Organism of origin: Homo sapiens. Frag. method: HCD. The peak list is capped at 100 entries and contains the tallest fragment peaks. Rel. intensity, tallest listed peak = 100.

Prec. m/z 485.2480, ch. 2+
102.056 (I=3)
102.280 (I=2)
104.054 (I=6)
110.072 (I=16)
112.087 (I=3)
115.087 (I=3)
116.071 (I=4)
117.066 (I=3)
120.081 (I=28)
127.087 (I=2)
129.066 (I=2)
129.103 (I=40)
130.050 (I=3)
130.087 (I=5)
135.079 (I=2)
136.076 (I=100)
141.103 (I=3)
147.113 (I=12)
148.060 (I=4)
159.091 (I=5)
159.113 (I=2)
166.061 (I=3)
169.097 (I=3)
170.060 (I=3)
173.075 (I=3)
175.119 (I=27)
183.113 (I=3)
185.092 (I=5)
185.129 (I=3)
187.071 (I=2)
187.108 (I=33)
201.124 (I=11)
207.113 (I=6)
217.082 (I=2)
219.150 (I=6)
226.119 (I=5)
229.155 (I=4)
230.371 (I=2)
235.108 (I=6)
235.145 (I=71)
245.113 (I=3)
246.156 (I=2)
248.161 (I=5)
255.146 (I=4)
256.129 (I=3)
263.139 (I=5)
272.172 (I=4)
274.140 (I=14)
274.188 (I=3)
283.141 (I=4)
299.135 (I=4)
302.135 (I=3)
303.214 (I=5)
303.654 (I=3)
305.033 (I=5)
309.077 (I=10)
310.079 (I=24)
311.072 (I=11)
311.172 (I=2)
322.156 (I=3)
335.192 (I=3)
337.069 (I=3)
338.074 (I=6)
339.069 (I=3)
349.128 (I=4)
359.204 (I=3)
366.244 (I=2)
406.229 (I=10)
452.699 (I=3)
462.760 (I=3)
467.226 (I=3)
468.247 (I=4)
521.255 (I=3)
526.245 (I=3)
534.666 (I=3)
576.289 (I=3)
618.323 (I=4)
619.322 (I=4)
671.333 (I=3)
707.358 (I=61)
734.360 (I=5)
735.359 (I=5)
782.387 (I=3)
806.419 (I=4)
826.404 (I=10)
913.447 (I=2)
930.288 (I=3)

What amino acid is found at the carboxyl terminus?
Lysine, K.

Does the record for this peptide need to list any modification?
The answer is no.

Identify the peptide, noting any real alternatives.
YVSVDASTK
Reliability: 0.99
Could also be: none in contention

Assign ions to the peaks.
147.113: y1 +K
248.161: y2 +T
335.192: y3 +S
406.229: y4 +A
521.255: y5 +D
707.358: y7 +SV
806.419: y8 +V
263.139: b2 +YV
129.103: y1-H2O
130.087: y1-NH3
235.145: a2
302.135: int(SVD)
136.076: Imm-Y

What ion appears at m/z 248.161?
The signal at m/z 248.161 corresponds to y2, namely the last 2 residues (TK), charge 1+.

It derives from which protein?
S-adenosyl-L-methionine-dependent tRNA 4-demethylwyosine synthase TYW1B (TYW1B, Q6NUM6), residues 466 to 474; the same sequence is also encoded elsewhere (other genes: 1).

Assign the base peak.
The ion Imm-Y gives the peak at m/z 136.076; it corresponds to the immonium ion of tyrosine.

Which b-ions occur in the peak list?
b2.